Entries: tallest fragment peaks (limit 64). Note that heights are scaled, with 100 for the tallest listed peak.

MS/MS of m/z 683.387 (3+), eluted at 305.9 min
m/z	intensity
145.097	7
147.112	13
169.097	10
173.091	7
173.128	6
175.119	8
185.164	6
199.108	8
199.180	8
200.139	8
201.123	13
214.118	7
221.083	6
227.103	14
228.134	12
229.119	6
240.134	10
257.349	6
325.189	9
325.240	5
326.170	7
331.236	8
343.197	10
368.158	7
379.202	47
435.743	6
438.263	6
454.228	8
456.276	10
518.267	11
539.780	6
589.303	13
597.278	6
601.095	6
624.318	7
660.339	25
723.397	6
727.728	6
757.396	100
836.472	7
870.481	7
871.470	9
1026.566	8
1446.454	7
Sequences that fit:
#1 TAIGLPEVQLGVLPAAGGTQR	secure, 99%
Modified residues: none; Matched intensity: 72%; Backbone bonds with an ion: 10 of 20; Precursor neutral mass: 2047.139 Da
Matched peaks: y8 (757.396); y8++ (379.202); y7 (660.339); int(PE) (227.103); y6 (589.303); int(EV-CO) (201.123); int(VQ) (228.134); y5 (518.267); b5 (456.276); int(PA) (169.097); b4 (343.197); int(PAA) (240.134); b4-H2O (325.189); int(PEVQ) (454.228); y11 (1026.566); int(VQ-CO) (200.139); int(PE-CO) (199.108); y1 (175.119); a2 (145.097); y9 (870.481); int(PEV) (326.170); b2 (173.091); y9++ (435.743); int(EV) (229.119)

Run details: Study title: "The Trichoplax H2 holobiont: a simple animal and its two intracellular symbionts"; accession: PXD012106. Material from Trichoplax sp. H2 was analysed. Sample conditions: material: whole animals. The protease used was trypsin. Recorded with HCD fragmentation (instrument: Q Exactive).